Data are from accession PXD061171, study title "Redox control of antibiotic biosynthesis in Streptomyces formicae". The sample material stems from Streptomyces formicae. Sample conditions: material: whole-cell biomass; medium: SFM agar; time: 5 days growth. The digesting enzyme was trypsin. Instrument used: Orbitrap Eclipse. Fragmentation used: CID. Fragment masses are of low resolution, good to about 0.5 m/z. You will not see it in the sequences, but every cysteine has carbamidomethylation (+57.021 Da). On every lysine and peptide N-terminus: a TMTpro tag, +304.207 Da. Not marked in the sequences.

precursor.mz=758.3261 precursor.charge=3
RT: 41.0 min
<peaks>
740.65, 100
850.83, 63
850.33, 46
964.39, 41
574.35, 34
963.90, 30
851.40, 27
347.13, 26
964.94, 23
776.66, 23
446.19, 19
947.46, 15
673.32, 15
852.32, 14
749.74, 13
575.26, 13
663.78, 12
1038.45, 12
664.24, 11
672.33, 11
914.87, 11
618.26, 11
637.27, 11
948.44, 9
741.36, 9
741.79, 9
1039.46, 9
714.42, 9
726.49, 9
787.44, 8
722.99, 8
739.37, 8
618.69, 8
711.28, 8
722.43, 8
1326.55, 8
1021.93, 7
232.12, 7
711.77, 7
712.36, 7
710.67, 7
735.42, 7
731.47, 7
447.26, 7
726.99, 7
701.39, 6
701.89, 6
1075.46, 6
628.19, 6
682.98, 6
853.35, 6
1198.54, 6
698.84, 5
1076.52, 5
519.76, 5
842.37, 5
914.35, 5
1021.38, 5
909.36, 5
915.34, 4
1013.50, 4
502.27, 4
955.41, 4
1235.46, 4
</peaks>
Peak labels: y2 232.12, y3 347.13, y4 446.19, y5 574.35, y6 673.32, y7 787.44, y8 947.46, y10 1075.46, y11 1235.46, y11++ 618.26, y12++ 682.98, y13++ 711.28, b3 637.27, b6 909.36, b7 1038.45, b8 1198.54, b9++ 628.19, b10 1326.55, b10++ 663.78, b13++ 850.83, b14++ 914.35, b15++ 964.39, y4 iso1 447.26, y5 iso1 575.26, y8 iso1 948.44, b7 iso1 1039.46, y10 iso1 1076.52
Proposed sequence: DGCSQGECGACNVQVDGR
Assignment confidence: 99%
Monoisotopic mass: 2271.9592 Da | Intensity explained: 44% | Precursor neutral mass: 2271.956 Da | Order taken from the database: D1-C3, S4-Q5, G17-R18